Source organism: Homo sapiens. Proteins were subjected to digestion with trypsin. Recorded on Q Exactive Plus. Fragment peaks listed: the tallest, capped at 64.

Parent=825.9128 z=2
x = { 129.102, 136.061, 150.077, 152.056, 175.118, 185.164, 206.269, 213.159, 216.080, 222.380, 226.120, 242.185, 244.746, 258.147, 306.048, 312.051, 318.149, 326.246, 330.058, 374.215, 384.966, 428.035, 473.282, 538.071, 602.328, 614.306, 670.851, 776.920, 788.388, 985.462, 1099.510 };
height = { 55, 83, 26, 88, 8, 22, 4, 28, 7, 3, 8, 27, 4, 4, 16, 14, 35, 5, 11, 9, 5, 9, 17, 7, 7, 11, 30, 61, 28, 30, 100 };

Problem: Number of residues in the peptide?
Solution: 14 residues long.

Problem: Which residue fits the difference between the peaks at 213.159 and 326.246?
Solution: A residue mass of 113.084, that of leucine or isoleucine (L/I), matches the observed gap of 113.087.

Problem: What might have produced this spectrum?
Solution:
1) VILKNS[Phospho]QGEEVAQR - secure

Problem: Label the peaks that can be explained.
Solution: 175.118 -> y1, 374.215 -> y3, 473.282 -> y4, 602.328 -> y5, 788.388 -> y7, 213.159 -> b2, 326.246 -> b3, 985.462 -> y9-H3PO4, 1099.510 -> y10-H3PO4, 614.306 -> y11-H3PO4^2, 670.851 -> y12-H3PO4^2, 185.164 -> a2, 776.920 -> prec-H3PO4^2, 242.185 -> internal LK

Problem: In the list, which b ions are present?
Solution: b2 and b3.

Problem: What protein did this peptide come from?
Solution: Lamin-B1 (LMNB1, P20700), residues 529 to 542.